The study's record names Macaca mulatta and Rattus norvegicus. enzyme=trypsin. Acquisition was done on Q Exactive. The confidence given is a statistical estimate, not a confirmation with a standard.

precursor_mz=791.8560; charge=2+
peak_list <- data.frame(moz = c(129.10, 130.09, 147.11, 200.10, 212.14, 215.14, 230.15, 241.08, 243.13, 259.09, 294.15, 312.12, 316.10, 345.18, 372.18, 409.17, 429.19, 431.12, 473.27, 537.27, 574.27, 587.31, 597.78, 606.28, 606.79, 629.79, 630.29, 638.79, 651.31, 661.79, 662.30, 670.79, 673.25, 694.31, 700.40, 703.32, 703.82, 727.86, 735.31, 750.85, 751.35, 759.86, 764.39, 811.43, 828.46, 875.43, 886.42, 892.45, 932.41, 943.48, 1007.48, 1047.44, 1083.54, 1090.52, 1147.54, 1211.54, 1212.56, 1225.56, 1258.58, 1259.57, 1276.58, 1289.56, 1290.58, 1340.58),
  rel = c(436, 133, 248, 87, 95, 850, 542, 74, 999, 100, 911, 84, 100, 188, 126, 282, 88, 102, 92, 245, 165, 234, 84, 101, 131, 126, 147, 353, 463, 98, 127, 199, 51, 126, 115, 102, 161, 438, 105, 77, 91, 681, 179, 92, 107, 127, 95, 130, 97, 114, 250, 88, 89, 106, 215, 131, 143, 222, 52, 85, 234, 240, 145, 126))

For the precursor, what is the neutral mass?
1581.697 Da, which is the difference m/z − 1.00728 multiplied by 2.

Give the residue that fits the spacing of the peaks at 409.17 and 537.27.
That is a gap of 128.10, so it matches lysine (K) (residue mass 128.09).

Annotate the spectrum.
243.13 is b2, 294.15 is y2, 215.14 is a2, 759.86 is p-CH4SO²⁺, 230.15 is y2-CH4SO, 651.31 is y5, 129.10 is y1-H2O, 638.79 is y11-CH4SO²⁺, 409.17 is y3, 1007.48 is y8, 147.11 is y1, 537.27 is y4, 1289.56 is b11, 587.31 is y5-CH4SO, 1276.58 is y11-CH4SO, 1225.56 is b11-CH4SO, 1147.54 is y10-CH4SO, 670.79 is y11²⁺, 345.18 is y3-CH4SO, 764.39 is y6, 574.27 is y10-CH4SO²⁺, 703.82 is y12-CH4SO²⁺ iso1, 130.09 is y1-NH3, 1211.54 is y10, 892.45 is y7, 875.43 is y7-NH3, 1340.58 is y11, 372.18 is b3, 700.40 is y6-CH4SO, 943.48 is y8-CH4SO, 828.46 is y7-CH4SO, 1090.52 is y9-CH4SO, 735.31 is y12²⁺, 703.32 is y12-CH4SO²⁺, 606.28 is y10²⁺, 259.09 is int. EE, 661.79 is y11-H2O²⁺, 932.41 is b8, 473.27 is y4-CH4SO, 429.19 is b4, 241.08 is int. EE-H2O, 673.25 is b6-H2O

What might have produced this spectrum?
#1 IEEGM[+15.9949]DQINKDM[+15.9949]K - very strong, 99%

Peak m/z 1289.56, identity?
The ion b11 accounts for m/z 1289.56: the first 11 residues (IEEGMDQINKD), charge 1+.

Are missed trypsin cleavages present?
It contains 1, located after K10.